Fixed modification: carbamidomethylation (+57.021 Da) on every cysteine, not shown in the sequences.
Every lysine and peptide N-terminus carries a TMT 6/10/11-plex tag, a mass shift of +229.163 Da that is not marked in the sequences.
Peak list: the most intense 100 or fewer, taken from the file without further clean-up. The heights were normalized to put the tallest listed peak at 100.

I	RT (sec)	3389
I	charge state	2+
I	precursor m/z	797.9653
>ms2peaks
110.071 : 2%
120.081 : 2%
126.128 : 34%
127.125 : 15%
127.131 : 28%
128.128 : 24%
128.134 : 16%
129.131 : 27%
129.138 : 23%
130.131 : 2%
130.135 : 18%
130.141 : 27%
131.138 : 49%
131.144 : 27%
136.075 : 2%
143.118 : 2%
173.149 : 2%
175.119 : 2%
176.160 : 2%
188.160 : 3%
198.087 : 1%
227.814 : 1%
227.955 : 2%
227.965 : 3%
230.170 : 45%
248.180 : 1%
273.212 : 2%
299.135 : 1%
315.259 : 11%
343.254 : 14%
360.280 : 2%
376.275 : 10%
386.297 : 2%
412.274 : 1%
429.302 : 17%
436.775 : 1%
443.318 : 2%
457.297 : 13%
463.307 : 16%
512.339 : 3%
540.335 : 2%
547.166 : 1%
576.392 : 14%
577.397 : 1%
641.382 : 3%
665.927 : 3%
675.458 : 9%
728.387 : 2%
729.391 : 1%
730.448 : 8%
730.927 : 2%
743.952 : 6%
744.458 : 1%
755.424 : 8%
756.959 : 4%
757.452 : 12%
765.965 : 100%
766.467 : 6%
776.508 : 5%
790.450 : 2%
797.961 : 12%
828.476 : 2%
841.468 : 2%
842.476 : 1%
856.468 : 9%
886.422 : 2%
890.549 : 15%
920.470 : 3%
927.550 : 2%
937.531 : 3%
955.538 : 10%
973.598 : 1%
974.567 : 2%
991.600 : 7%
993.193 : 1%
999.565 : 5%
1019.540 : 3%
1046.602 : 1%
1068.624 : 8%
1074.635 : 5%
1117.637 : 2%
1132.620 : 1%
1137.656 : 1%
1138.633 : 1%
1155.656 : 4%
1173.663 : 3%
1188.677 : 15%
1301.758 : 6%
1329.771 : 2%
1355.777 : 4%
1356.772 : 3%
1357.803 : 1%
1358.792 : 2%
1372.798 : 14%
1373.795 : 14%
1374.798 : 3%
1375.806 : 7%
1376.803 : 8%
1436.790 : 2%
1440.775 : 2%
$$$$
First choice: LNM(+15.99)TNTVLSK
Assignment confidence: very strong
Also possible: none
Modified residues: oxidation on M3 | Elemental formula: C63[13C]8H125N15[15N]2O21S | Matched intensity: 79% | Bond coverage: 9 of 9 | Protein match: Bifunctional glutamate/proline--tRNA ligase (GluProRS, P28668) | Position in protein: 432-441 | Precursor neutral mass: 1593.916 Da
Fragment ions: y1 +K 376.275; y2 +S 463.307; y3 +L 576.392; y4 +V 675.458; y5 +T 776.508; y6 +N 890.549; y7 +T 991.600; y8 +M(+15.99) 1138.633; b1 +L 343.254; b2 +N 457.297; b6 920.470; b7 +V 1019.540; b8 +L 1132.620; y6-H2O++ 436.775; y7-NH3 974.567; y8-CH4SO 1074.635; y9-CH4SO 1188.677; b3-CH4SO 540.335; b4-CH4SO 641.382; b5-CH4SO 755.424; b6-CH4SO 856.468; b7-CH4SO 955.538; b8-CH4SO 1068.624; b9-CH4SO 1155.656; a1 315.259; a2 429.302; precursor-CH4SO++ 765.965; precursor++ 797.961; whole tag 230.170; reporter ion 126.128; reporter ion 127.125; reporter ion 127.131; reporter ion 128.128; reporter ion 128.134; reporter ion 129.131; reporter ion 129.138; reporter ion 130.131; reporter ion 130.135; reporter ion 130.141; reporter ion 131.138; reporter ion 131.144; y3 isotope 577.397; precursor-CH4SO++ isotope 766.467

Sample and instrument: Organism of origin: Drosophila melanogaster. Experimental condition: material: embryos; time: 18-24 h after egg laying; extract: anti-HA immunoprecipitation; mixed conditions: BRWD3-HA IP and Oregon-R control IP, 3 replicates each. Digestion protease: trypsin. Acquisition details: instrument Orbitrap Fusion, fragmentation HCD.